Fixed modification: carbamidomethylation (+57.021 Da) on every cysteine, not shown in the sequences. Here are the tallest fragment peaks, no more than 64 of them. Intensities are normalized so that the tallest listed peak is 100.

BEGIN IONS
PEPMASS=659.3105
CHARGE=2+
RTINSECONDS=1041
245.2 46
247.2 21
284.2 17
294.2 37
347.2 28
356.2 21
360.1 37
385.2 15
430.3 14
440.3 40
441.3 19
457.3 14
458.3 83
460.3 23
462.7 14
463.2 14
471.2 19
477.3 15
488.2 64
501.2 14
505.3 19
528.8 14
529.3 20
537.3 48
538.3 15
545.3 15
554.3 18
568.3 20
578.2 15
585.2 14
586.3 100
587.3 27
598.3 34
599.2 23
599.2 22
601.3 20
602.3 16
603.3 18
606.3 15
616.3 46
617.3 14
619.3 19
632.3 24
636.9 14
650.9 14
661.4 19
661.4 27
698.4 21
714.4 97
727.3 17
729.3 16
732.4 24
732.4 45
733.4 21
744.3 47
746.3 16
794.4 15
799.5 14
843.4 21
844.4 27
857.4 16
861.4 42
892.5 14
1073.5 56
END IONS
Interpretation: ESIQQQEDDLL
P(correct): 0.99
Molecular formula: C54H88N14O24
Theoretical neutral mass: 1316.6096 Da
Mass error: -2.4 ppm
Cleavages seen: 6 of 10
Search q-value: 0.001
Organism: Saccharomyces cerevisiae
Order not shown by the fragments: E1-Q4
Labelled peaks:
  245.2 y_2
  360.1 y_3
  430.3 a_4
  440.3 b_4-H2O
  457.3 y_4-H2O
  458.3 b_4
  568.3 b_5-H2O
  586.3 b_5
  587.3 b_5 M+1
  714.4 b_6
  732.4 y_6
  733.4 y_6 M+1
  843.4 b_7
  1073.5 b_9

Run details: Source organism: Saccharomyces cerevisiae. The sample: strain: BY4741; material: isolated vacuoles; genotype: vps35 deletion; time: stationary phase. Cleaved with trypsin. MS2 resolution: low (0.5 m/z tolerance).